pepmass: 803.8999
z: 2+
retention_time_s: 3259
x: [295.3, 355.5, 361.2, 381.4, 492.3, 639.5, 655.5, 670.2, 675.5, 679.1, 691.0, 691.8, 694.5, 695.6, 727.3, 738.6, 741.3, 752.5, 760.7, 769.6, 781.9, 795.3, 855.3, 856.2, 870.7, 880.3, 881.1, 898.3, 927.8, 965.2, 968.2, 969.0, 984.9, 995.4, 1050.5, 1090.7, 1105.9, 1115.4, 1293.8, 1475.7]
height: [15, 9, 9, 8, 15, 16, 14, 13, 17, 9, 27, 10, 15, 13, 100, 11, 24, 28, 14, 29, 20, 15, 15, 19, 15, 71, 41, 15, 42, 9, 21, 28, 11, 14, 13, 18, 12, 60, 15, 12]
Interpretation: AEIDQAVQIFAEC[Carbamidomethyl]L
Estimated probability: 0.90
Modifications: carbamidomethylation on C13
Theoretical neutral mass: 1605.7709 Da
Mass error: +8.9 ppm
Intensity explained: 47%
Bond coverage: 7 of 13
Measured neutral mass: 1605.785 Da
Labelled peaks:
y4: 492.3
y5: 639.5
b7: 727.3
y6: 752.5
b8: 855.3
y7: 880.3
y7 M+1: 881.1
b9: 968.2
y9: 1050.5
b10: 1115.4
y11: 1293.8
b13: 1475.7

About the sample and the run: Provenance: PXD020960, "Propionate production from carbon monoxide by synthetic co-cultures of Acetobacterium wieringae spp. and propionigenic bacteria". The study covers Acetobacterium wieringae and Anaerotignum neopropionicum DSM 3847. The study asks how a synthetic co-culture of the carboxydotrophic acetogen Acetobacterium wieringae strain JM and the propionigenic Anaerotignum neopropionicum converts carbon monoxide into propionate. Co-cultures grown on CO with acetate were sampled for proteomics at the acetogenic phase (day 4) and at later propionigenic phases (days 11 and 15); gel lanes were cut into slices and measured separately. Sample conditions: strain: Acetobacterium wieringae strain JM + Anaerotignum neopropionicum DSM 3847; material: cell pellet; treatment: carbon monoxide with 20 mM acetate; medium: basal medium with 1 mM formate, 0.1 g/L yeast extract, 20 mM acetate, CO/N2/CO2 (50:30:20) headspace; time: day 15; extract: SDS lysate, in-gel trypsin digest; fraction: gel slice 2. Proteins were proteolysed with trypsin. Setup: LTQ Orbitrap, CID. Fragment tolerance: 0.5 m/z.